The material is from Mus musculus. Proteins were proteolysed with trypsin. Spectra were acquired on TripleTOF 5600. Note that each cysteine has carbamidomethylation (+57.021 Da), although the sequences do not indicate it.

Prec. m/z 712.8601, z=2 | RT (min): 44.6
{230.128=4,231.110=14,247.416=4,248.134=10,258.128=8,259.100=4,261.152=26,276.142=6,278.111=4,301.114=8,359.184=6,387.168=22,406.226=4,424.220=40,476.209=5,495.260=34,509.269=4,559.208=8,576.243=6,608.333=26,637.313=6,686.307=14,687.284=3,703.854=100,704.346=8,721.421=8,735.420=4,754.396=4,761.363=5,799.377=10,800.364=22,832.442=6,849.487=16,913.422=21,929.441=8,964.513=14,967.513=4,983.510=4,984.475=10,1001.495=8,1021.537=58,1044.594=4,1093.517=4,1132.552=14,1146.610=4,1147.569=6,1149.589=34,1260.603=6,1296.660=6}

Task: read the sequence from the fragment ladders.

A precursor at m/z 712.8601 with charge 2+ means a neutral mass of 1423.706 Da.

Series: y; read from: C-terminus; start: water plus a proton (19.018):
y(n) 261.152: +242.134 = a gap consistent with E + L/I, or K + N
y(n) 424.220: +163.068 = Y
y(n) 495.260: +71.040 = A
y(n) 608.333: +113.073 = L/I
y(n) 721.421: +113.088 = L/I
y(n) 849.487: +128.066 = Q
y(n) 964.513: +115.026 = D
y(n) 1021.537: +57.024 = G
y(n) 1149.589: +128.052 = Q
y(n) 1296.660: +147.071 = F
MH+ minus the last y ion: 128.05 = Q

b-ion series, N-terminus onward, starting at 1.007 (a proton):
b(n) 576.243: +575.236 = a stretch of undetermined residues
b(n) 1001.495: +425.252 = a stretch of undetermined residues

So far the sequence reads QFQGDQLLAY<242.134>, with masses in place of the unread parts. Any L could be I.

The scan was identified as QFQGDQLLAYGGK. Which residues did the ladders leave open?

GGK weighs 242.138, for the gap of 242.134.
Total: 1423.710 Da calculated, 1423.706 Da from the precursor.

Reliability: 0.99
Peak labels: 261.152: y3, 424.220: y4, 495.260: y5, 608.333: y6, 721.421: y7, 849.487: y8, 964.513: y9, 1021.537: y10, 1149.589: y11, 1296.660: y12, 576.243: b5, 1001.495: b9, 832.442: y8-NH3, 1132.552: y11-NH3, 258.128: b2-H2O, 387.168: b3-NH3, 559.208: b5-NH3, 687.284: b6-NH3, 799.377: b7-H2O, 800.364: b7-NH3, 983.510: b9-H2O, 984.475: b9-NH3, 1260.603: b12-H2O, 703.854: parent-H2O^2, 704.346: parent-NH3^2, 301.114: QGD internal